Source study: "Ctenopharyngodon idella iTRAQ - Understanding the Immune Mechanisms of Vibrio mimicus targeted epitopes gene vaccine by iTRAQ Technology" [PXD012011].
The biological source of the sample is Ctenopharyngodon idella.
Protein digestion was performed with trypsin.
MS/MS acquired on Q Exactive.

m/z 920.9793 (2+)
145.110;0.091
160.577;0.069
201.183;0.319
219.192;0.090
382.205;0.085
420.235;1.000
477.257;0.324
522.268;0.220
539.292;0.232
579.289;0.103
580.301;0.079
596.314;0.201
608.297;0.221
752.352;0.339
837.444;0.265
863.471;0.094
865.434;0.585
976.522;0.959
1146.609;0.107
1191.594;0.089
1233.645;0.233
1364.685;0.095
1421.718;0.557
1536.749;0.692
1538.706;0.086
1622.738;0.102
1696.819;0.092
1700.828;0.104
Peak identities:
539.29,y5
596.31,y6 +G
863.47,y9 +GPI
976.52,y10 +P[Oxidation]
1146.61,y12 +GL
1233.65,y13 +S
1364.69,y14 +M
1421.72,y15 +G
420.24,b1 +[iTRAQ8plex]-D
477.26,b2 +G
608.30,b3 +M
752.35,b5 +SG
865.43,b6 +L
522.27,y5-NH3
579.29,y6-NH3
580.30,a3
837.44,a6
Suggested sequence: [iTRAQ8plex]-DGMSGLP[Oxidation]GPIGPP[Oxidation]GPR (prob. 0.65) / none of these (prob. 0.35)